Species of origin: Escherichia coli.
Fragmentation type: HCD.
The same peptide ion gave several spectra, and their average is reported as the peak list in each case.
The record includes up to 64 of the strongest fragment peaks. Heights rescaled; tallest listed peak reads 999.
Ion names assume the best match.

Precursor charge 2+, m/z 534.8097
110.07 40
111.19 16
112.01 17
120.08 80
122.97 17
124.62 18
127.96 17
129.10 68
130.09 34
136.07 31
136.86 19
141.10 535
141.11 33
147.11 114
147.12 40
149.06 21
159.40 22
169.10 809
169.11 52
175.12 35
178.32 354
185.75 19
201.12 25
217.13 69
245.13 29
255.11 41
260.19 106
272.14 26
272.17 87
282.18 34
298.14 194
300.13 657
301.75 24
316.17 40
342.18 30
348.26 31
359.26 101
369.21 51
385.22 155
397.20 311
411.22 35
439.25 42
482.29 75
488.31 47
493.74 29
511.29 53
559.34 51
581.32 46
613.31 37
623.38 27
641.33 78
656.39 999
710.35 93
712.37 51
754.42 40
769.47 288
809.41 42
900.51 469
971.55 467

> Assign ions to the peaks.
* 147.11 = y1
* 260.19 = y2
* 359.26 = y3
* 488.31 = y4
* 559.34 = y5
* 656.39 = y6
* 769.47 = y7
* 900.51 = y8
* 971.55 = y9
* 169.10 = b2
* 300.13 = b3
* 710.35 = b7
* 809.41 = b8
* 129.10 = y1-H2O
* 130.09 = y1-NH3
* 141.10 = a2
* 272.14 = a3
* 217.13 = int ML-CO
* 245.13 = int ML
* 282.18 = int LPA
* 298.14 = int PAE
* 316.17 = int AML
* 342.18 = int MLP
* 397.20 = int PAEV
* 411.22 = int LPAE

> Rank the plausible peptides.
* PAMLPAEVLK, firm, 99%

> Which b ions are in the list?
b2, b3, b7 and b8.